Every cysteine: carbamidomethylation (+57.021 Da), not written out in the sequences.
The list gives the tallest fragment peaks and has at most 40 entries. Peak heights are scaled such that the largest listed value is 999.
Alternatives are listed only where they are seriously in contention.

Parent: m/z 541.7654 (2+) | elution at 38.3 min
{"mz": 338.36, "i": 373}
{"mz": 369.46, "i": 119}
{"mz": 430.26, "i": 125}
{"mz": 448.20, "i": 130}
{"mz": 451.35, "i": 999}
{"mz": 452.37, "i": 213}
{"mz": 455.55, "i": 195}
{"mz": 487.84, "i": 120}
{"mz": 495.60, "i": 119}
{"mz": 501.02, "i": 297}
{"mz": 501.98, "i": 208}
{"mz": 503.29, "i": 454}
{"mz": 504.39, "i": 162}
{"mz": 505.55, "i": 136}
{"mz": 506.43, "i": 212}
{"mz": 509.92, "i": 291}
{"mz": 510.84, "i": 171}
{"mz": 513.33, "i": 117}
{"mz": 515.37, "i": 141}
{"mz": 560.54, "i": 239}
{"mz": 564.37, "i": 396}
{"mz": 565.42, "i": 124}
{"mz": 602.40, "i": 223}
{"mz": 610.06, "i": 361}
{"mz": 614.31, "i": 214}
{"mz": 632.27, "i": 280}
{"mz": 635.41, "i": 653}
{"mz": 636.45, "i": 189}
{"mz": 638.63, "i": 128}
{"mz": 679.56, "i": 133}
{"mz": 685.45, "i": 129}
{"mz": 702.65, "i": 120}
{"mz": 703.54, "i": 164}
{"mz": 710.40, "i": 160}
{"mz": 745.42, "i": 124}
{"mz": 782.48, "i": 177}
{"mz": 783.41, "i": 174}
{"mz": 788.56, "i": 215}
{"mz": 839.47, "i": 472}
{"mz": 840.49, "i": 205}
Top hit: DGAGM(+15.99)AILYR
How sure: high
Molecular formula: C46H75N13O15S; Calculated mass: 1081.5226 Da; Mass error: -5.9 ppm; Intensity explained: 49%; Bonds covered: 6 of 9; Source protein: Glycosyl transferase, WecB/TagA/CpsF family (PP_3141, Q88I60); Protein positions: 70-79; Protein's organism: Pseudomonas putida; Order not shown by the fragments: D1-A3, Y9-R10
Peak annotations:
y(2): 338.36
y(3): 451.35
y(4): 564.37
y(5): 635.41
y(6): 782.48
y(7): 839.47
b(5): 448.20
b(7): 632.27
b(8): 745.42
b(5)-H2O: 430.26
b(7)-H2O: 614.31
y(3) iso1: 452.37
y(4) iso1: 565.42
y(5) iso1: 636.45
y(7) iso1: 840.49

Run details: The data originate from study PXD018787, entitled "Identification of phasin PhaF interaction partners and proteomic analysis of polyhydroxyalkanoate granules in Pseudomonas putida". Sample from Pseudomonas putida KT2440. Sample conditions: strain: KT2440; material: PHA granules; medium: M63 nitrogen-limited minimal medium with 15 mM sodium octanoate; time: 24 hours; extract: sucrose gradient granule isolation. For digestion, trypsin was used. Spectra were acquired by CID fragmentation; the instrument was LTQ Orbitrap Velos. Fragment masses are of low resolution, good to about 0.5 m/z.